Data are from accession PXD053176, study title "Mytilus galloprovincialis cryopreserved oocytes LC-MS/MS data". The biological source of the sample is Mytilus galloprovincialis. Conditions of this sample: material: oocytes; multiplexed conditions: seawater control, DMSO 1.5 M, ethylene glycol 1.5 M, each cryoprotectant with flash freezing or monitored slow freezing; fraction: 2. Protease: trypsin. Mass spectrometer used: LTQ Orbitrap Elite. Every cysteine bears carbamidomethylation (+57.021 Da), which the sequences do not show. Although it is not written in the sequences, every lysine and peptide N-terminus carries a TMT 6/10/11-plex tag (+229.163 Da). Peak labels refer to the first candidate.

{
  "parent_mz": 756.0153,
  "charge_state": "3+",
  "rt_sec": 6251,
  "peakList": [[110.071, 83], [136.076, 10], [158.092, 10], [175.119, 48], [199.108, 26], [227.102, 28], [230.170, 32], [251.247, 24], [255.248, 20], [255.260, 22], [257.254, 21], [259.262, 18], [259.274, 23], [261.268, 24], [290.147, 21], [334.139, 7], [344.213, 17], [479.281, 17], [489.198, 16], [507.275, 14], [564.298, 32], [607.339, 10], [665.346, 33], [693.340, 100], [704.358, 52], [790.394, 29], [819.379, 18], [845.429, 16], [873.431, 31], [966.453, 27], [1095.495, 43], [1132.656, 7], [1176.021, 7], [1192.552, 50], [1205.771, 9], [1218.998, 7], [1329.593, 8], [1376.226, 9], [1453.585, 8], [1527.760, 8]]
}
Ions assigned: {"175.119": "y1 +R", "290.147": "y2 +D", "704.358": "y6", "819.379": "y7 +D", "966.453": "y8 +F", "1095.495": "y9 +E", "1192.552": "y10 +P", "344.213": "b1 +N", "507.275": "b2 +Y", "564.298": "b3 +G", "693.340": "b4 +E", "790.394": "b5 +P", "158.092": "y1-NH3", "873.431": "b6-CH4SO", "479.281": "a2", "665.346": "a4", "199.108": "internal EP-CO", "227.102": "internal EP", "334.139": "internal FDA", "489.198": "internal PEFD", "110.071": "Imm-H", "136.076": "Imm-Y", "230.170": "whole tag"}
Candidate: NYGEPM(ox)HPEFDALTEDR [99%]
Formula: C95[13C]4H145N24[15N]O34S
Monoisotopic mass: 2265.0211 Da
Precursor error: +1.3 ppm
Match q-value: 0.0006
Stretches of unproven order: M6-H7, A12-E15